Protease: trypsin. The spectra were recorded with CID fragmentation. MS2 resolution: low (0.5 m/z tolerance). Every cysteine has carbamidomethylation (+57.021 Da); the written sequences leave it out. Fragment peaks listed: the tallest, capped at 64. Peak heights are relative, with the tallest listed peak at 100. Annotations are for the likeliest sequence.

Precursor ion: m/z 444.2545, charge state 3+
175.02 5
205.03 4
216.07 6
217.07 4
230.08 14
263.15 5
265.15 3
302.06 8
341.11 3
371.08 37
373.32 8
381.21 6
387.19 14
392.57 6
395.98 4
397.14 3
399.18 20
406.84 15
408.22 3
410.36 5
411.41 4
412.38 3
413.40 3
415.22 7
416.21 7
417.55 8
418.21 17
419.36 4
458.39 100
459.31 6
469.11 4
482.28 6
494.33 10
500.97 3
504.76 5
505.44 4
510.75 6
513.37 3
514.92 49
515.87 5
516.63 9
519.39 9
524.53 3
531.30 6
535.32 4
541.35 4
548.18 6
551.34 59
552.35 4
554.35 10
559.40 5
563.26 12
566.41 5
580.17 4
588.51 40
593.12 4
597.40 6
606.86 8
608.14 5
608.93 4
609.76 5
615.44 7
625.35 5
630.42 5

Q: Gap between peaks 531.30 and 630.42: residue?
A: The observed gap, 99.12, agrees with the residue mass of valine (V), 99.07.

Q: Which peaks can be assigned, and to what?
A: 175.02 y1 | 418.21 y3 | 531.30 y4 | 630.42 y5 | 494.33 y8^2 | 551.34 y9^2 | 230.08 b2 | 419.36 y3 isotope

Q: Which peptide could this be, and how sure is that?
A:
1. TQNIIMVLKDR 99%

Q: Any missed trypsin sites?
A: 1 in total, after K9.